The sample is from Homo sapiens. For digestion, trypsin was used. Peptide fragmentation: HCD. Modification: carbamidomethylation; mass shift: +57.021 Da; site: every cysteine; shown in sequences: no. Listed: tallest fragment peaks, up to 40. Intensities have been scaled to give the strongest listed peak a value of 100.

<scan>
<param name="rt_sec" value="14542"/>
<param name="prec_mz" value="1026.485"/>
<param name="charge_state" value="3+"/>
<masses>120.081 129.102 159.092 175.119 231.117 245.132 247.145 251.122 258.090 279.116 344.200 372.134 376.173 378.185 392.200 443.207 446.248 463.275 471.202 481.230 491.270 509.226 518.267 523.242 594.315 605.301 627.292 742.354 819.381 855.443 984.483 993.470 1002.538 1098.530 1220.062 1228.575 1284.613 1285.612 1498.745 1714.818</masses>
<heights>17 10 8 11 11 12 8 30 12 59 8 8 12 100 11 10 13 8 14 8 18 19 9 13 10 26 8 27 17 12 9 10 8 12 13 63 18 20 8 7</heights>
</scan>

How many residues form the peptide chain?
The peptide has 28 residues.

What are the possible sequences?
MFVMLPCGGVGVDTDTIWNELHSSNAAR
Match confidence: 99%

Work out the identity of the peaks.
{"y1 +R": 175.12, "y5": 518.27, "y6 +S": 605.30, "y7 +H": 742.35, "y8 +L": 855.44, "y9 +E": 984.48, "y10 +N": 1098.53, "y11 +W": 1284.61, "y13 +TI": 1498.75, "y15 +TD": 1714.82, "y18++ +GVD": 993.47, "y23++": 1228.58, "b2 +MF": 279.12, "b3 +V": 378.19, "b4 +M": 509.23, "y23-NH3++": 1220.06, "a2": 251.12, "a4": 481.23, "VM internal": 231.12, "ML internal": 245.13, "FV internal": 247.15, "PC internal": 258.09, "VML internal": 344.20, "PCGG internal": 372.13, "PCGGV internal": 471.20, "FVML internal": 491.27, "F immonium": 120.08, "W immonium": 159.09, "y11 isotope": 1285.61}